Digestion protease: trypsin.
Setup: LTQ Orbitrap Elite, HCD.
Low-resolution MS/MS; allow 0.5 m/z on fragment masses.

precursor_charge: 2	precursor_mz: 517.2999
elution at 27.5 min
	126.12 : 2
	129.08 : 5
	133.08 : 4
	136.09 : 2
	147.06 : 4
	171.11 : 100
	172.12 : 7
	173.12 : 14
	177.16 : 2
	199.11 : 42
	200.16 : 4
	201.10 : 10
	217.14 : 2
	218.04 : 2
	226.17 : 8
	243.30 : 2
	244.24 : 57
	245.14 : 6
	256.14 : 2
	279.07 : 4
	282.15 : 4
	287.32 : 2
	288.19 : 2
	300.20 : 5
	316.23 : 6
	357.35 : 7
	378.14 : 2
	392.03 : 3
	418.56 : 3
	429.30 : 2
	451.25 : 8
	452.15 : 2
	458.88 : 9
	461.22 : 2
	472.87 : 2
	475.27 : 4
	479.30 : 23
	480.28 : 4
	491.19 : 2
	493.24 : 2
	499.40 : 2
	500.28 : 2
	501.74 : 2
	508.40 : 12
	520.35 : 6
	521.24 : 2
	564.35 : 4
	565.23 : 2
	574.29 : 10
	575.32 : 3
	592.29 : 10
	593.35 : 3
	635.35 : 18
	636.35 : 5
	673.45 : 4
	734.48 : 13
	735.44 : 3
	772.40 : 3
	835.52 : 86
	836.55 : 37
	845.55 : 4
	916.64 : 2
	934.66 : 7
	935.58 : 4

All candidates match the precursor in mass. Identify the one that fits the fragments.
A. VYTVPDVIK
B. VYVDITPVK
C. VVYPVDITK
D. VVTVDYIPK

D: VVTVDYIPK.

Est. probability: 99%
Interpreted peaks:
* 171.11 = a2
* 835.52 = y7
* 244.24 = y2
* 199.11 = b2
* 836.55 = y7 M+1
* 635.35 = y5
* 734.48 = y6
* 508.40 = p-H2O++
* 458.88 = y8-H2O++
* 226.17 = y2-H2O
* 934.66 = y8
* 357.35 = y3
* 520.35 = y4
* 300.20 = b3
* 636.35 = y5 M+1
* 129.08 = y1-H2O
* 147.06 = y1
* 282.15 = b3-H2O
* 935.58 = y8 M+1
* 735.44 = y6 M+1
* 772.40 = b7-H2O
* 136.09 = imm(Y)
* 521.24 = y4 M+1